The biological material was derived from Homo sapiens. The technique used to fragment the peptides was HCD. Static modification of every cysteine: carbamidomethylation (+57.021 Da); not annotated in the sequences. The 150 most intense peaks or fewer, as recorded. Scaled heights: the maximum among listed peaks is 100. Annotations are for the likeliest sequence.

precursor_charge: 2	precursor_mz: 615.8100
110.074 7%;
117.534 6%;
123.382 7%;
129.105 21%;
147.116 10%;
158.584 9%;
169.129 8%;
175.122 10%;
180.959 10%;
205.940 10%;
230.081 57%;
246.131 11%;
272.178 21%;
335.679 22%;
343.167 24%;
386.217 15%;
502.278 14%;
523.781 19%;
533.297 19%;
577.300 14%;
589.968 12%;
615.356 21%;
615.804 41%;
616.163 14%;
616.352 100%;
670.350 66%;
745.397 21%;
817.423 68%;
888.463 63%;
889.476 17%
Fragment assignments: 110.074 (immonium H); 175.122 (y(1)); 230.081 (b(2)); 272.178 (y(2)); 335.679 (y(5)^2); 343.167 (b(3)); 386.217 (y(3)); 533.297 (y(4)); 670.350 (y(5)); 817.423 (y(6)); 888.463 (y(7))
Plausible peptides:
#1 NDIAFHFNPR - 99%
PTMs: none
Monoisotopic mass: 1229.5942 Da
Error: +9.2 ppm
Bond coverage: 8 of 9
Order not shown by the fragments: N1-D2